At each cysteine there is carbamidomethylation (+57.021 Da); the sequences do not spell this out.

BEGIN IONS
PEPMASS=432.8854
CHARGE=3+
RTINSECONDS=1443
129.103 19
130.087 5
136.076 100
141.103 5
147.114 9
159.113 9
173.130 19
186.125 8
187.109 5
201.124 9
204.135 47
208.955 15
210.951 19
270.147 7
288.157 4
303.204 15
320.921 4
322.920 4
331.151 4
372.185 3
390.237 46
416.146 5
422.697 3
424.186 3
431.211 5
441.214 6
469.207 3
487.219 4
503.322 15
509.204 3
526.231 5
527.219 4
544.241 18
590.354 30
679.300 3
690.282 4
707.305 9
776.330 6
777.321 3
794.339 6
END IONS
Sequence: KNEDGYSLSVGK
Confidence: 99%
Close rivals: none in contention
Elemental formula: C55H89N15O21
Calculated mass: 1295.6357 Da
Cleavages seen: 8 of 11
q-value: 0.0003
Fragment annotation:
- 129.103: y1-H2O
- 130.087: y1-NH3
- 136.076: immonium Y
- 147.114: y1
- 173.130: int SL-CO
- 186.125: y2-H2O
- 187.109: y2-NH3
- 201.124: int SL
- 204.135: y2
- 270.147: int SLS-H2O
- 288.157: int SLS
- 303.204: y3
- 390.237: y4
- 416.146: int NEDG
- 469.207: b4-H2O
- 487.219: b4
- 503.322: y5
- 526.231: b5-H2O
- 544.241: b5
- 590.354: y6
- 690.282: b6-NH3
- 707.305: b6
- 776.330: b7-H2O
- 794.339: b7

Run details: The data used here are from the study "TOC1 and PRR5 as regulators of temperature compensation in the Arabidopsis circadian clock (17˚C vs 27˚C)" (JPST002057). The sample was obtained from Arabidopsis thaliana. Protein cleavage by trypsin. Spectra from Orbitrap Exploris 480, fragmentation method HCD.